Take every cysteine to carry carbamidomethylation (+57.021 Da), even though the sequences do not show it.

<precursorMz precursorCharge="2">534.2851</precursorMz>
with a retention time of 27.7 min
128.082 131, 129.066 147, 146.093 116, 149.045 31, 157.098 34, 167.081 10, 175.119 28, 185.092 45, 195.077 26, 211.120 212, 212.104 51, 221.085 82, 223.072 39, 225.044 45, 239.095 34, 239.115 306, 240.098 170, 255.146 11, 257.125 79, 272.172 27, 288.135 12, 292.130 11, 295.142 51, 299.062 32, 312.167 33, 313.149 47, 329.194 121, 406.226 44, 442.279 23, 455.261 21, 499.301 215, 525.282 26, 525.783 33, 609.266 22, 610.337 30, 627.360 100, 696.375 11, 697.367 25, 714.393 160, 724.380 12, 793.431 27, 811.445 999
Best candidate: QQPSQGLGPR
Conf.: 99%
Molecular formula: C44H74N16O15; Error: +3.5 ppm; Share of listed intensity explained: 73%; Backbone bonds with an ion: 8 of 9; From protein: Guanine nucleotide-binding protein-like 1 (GNL1, P36915); Species: Homo sapiens; Measured neutral mass: 1066.556 Da; Residues the ladder does not order: none
Peak annotations: y1 (175.119), y2 (272.172), y3 (329.194), y4 (442.279), y5 (499.301), y6 (627.360), y7 (714.393), y8 (811.445), y8(2+) (406.226), b2 (257.125), y2-17 (255.146), y3-17 (312.167), y6-17 (610.337), y7-18 (696.375), y7-17 (697.367), y8-18 (793.431), b2-18 (239.115), b2-17 (240.098), b6-17 (609.266), parent-18(2+) (525.282), int(PS-28) (157.098), int(PS-18) (167.081), int(PS) (185.092), int(QPS-18) (295.142), int(QPS) (313.149), parent-18(2+) isotope (525.783)

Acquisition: The specimen is from Homo sapiens. Fragmentation mode: HCD.